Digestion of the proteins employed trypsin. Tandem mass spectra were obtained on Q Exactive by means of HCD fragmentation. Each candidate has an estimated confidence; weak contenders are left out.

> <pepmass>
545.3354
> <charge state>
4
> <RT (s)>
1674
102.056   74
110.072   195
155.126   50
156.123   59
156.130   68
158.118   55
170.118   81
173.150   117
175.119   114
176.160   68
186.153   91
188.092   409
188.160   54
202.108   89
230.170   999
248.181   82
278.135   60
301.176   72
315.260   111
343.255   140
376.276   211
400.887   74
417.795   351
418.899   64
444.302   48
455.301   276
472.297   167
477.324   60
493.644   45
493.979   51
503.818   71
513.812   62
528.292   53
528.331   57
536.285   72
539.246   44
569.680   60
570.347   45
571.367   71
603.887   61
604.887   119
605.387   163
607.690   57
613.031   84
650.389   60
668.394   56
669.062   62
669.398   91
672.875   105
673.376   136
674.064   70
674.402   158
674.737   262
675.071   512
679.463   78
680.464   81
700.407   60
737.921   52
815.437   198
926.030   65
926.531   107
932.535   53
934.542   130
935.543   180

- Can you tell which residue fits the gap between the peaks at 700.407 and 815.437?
  Between the peaks lies a gap of 115.030, matching asparagine (N) with deamidation, for which the residue mass is 115.027.

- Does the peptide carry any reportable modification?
  Yes, the peptide carries a TMT 6/10/11-plex tag on the N-terminus, deamidation on N5, a TMT 6/10/11-plex tag on K6, a TMT 6/10/11-plex tag on K9 and a TMT 6/10/11-plex tag on K11.

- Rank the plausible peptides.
  (tmt)-LEVEN(deam)K(tmt)GDK(tmt)TK(tmt), probability 0.99

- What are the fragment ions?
  y1 376.276; y2 477.324; y3++ 417.795; y5++ 503.818; y6+++ 455.301; y7+++ 493.644; y9+++ 569.680; b1 343.255; b2 472.297; b3 571.367; b4 700.407; b5 815.437; b8++ 672.875; a1 315.260; a2 444.302; immonium E 102.056; tag ion 230.170; y7+++ isotope 493.979; b8++ isotope 673.376

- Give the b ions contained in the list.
  b1, b2, b3, b4, b5 and b8.

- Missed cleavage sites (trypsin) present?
  Missed cleavage count: 2; located after K6 and K9.

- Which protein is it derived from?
  Myomesin-1 (Myom1, Q62234), residues 1166 to 1176.